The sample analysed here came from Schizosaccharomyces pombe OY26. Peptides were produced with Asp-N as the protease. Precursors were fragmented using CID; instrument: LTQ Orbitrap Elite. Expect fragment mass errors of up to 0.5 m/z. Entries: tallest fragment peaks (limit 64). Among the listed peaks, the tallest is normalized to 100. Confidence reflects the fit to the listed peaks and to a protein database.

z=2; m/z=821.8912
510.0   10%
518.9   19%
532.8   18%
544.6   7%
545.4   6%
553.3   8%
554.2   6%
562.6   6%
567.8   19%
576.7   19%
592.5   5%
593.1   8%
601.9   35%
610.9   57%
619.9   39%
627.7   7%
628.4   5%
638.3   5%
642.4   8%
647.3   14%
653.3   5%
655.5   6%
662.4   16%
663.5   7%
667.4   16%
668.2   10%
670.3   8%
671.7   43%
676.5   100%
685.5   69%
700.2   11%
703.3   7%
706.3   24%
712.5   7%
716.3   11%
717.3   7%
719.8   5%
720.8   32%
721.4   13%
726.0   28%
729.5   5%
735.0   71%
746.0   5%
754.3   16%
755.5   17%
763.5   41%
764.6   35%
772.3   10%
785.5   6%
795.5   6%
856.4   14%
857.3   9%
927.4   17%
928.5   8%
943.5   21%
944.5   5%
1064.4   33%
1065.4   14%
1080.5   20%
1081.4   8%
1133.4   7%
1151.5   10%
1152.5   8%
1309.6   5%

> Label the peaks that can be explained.
716.3 is y7+, 943.5 is y9+, 1080.5 is y10+, 1309.6 is y13+, 655.5 is y13++, 700.2 is b7+, 856.4 is b8+, 927.4 is b9+, 1064.4 is b10+, 619.9 is b12++, 685.5 is b13++, 735.0 is b14++, 763.5 is b15++, 1151.5 is y11+ or b11+, 857.3 is b8+ isotope, 928.5 is b9+ isotope, 944.5 is y9+ isotope, 1065.4 is b10+ isotope, 1081.4 is y10+ isotope

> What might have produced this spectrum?
DAFGTAHRAHSSMVGV (99%)

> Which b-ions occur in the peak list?
b7, b8, b9, b10, b12, b13, b14 and b15.

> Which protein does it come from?
Phosphoglycerate kinase (pgk1, O60101), residues 162 to 177.

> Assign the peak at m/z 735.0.
Assignment for m/z 735.0: b14++, i.e. the first 14 residues (DAFGTAHRAHSSMV), charge 2+.

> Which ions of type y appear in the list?
y7, y9, y10 and y13.